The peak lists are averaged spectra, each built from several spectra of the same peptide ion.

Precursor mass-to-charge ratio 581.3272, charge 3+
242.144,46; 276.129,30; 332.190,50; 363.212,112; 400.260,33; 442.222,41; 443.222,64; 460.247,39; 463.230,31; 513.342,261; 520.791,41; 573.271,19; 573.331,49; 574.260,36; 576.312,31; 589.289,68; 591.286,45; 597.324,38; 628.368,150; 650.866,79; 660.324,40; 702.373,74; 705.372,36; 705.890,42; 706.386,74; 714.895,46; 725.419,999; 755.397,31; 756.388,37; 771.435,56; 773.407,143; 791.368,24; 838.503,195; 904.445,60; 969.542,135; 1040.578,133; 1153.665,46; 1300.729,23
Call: AELQFLAMLPDIRPK
Conf.: high
Elemental formula: C80H132N20O21S; Cleavages seen: 11 of 14
Fragment ions: 242.144 is LQ internal | 276.129 is QF internal | 332.190 is FLA internal | 363.212 is y6^2 | 400.260 is y3 | 442.222 is b4 | 460.247 is QFLA internal | 463.230 is FLAM internal | 513.342 is y4 | 520.791 is y9^2 | 589.289 is b5 | 628.368 is y5 | 650.866 is y11^2 | 702.373 is b6 | 705.890 is y12-H2O^2 | 706.386 is y12-NH3^2 | 714.895 is y12^2 | 725.419 is y6 | 755.397 is b7-H2O | 756.388 is b7-NH3 | 771.435 is y13^2 | 773.407 is b7 | 838.503 is y7 | 904.445 is b8 | 969.542 is y8 | 1040.578 is y9 | 1153.665 is y10 | 1300.729 is y11

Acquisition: Sample: Zea mays. Precursors were fragmented using CID.